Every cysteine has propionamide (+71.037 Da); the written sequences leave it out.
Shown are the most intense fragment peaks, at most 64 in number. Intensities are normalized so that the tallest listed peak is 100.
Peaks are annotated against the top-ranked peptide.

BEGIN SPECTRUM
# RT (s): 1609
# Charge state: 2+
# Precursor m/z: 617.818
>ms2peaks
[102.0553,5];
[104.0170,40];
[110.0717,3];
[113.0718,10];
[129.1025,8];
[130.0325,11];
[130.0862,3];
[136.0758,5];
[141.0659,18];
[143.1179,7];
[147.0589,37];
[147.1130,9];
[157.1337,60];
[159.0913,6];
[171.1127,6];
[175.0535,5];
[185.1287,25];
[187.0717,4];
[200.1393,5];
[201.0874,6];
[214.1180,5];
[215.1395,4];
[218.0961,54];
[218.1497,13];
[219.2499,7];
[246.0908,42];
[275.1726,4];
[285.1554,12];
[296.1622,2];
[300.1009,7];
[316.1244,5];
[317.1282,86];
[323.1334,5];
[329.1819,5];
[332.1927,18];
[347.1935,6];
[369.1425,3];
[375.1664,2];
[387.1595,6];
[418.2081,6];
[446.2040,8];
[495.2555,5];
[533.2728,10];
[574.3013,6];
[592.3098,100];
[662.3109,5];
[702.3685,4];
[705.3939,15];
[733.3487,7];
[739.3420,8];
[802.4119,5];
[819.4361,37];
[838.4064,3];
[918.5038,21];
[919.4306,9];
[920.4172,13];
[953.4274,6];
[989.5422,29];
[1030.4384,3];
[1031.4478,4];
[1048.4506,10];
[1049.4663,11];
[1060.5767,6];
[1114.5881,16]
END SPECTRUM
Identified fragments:
129.1025: y1-H2O
130.0862: y1-NH3
136.0758: Imm-Y
143.1179: internal AV-CO
147.0589: a1
147.1130: y1
171.1127: internal AV
200.1393: y2-H2O
214.1180: internal VN
218.0961: a2
218.1497: y2
246.0908: b2
275.1726: y3
285.1554: internal AVN
317.1282: b3
332.1927: y4
375.1664: internal PYGG
446.2040: internal PYGGA
495.2555: y5
592.3098: y6
705.3939: y7
802.4119: y8-NH3
819.4361: y8
918.5038: y9
989.5422: y10
1060.5767: y11
Best candidate: CAAVNLPYGGAK, 99%
Molecular formula: C54H87N15O16S
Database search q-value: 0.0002
Order not fixed by the main ion series: none
Probable co-eluting peptide: ALEGEAEWEAK, 2+, precursor 616.79. Ions: b2 185.1287, y3 347.1935, y4 533.2728, y5 662.3109, y6 733.3487

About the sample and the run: Digestion protease: trypsin. The instrument in this experiment was Q Exactive.